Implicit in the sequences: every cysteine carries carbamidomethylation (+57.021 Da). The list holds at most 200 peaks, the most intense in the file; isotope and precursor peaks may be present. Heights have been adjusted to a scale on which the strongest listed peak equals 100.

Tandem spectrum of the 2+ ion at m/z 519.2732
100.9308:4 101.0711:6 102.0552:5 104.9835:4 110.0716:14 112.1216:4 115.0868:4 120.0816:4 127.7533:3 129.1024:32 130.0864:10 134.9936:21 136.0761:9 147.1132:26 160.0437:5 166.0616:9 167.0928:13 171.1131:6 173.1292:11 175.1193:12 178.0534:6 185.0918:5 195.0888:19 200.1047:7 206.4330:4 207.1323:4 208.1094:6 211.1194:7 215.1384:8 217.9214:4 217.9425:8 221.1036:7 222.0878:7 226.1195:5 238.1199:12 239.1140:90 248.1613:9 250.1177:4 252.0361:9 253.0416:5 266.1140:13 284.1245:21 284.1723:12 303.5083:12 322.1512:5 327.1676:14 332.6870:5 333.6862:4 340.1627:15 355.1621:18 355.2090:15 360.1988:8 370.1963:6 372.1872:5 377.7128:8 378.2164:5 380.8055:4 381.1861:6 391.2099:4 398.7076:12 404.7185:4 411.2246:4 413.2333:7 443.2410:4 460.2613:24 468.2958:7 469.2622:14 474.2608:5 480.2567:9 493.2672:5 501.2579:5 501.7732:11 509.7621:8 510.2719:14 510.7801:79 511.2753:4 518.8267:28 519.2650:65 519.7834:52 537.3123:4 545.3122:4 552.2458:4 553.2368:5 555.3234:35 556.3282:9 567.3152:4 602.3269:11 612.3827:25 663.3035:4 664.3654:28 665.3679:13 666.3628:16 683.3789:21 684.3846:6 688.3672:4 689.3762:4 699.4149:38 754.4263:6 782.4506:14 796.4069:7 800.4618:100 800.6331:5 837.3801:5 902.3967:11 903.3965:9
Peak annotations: 147.1132: y1 +K; 284.1723: y2 +H; 355.2090: y3 +A; 468.2958: y4 +I; 555.3234: y5 +S; 683.3789: y6 +Q; 754.4263: y7 +A; 377.7128: y7^2+; 413.2333: y8^2+ +A; 284.1245: b3 +[-17.0265]-QTA; 355.1621: b4 +A; 129.1024: y1-18; 130.0864: y1-17; 537.3123: y5-18; 666.3628: y6-17; 333.6862: y6-17^2+; 404.7185: y8-17^2+; 266.1140: b3-18; 552.2458: b6-18; 185.0918: a2; 327.1676: a4; 510.2719: parent-18^2+; 372.1872: internal-TAAQ; 101.0711: imm(Q); 110.0716: imm(H); 378.2164: y7^2+ iso1; 556.3282: y5 iso1; 684.3846: y6 iso1
Sequence: [-17.0265]-QTAAQSIAHK
Conf.: almost certain, 99%
Modifications: cyclisation to pyroglutamate on the N-terminus
Calculated mass: 1036.5302 Da
Precursor error: +1.6 ppm
Share of listed intensity explained: 25%
Backbone bonds with an ion: 8 of 9
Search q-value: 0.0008
Observed mass: 1036.532 Da

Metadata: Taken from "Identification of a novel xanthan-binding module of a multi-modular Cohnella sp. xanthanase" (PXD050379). The sample was prepared from Cohnella sp. Sample conditions: strain: 56 VKM B-36720; genome: JAZDQE000000000; material: culture supernatant (secretome); extract: in-gel tryptic digest. The peptides come from proteins digested with trypsin. Instrument: Q Exactive HF, HCD.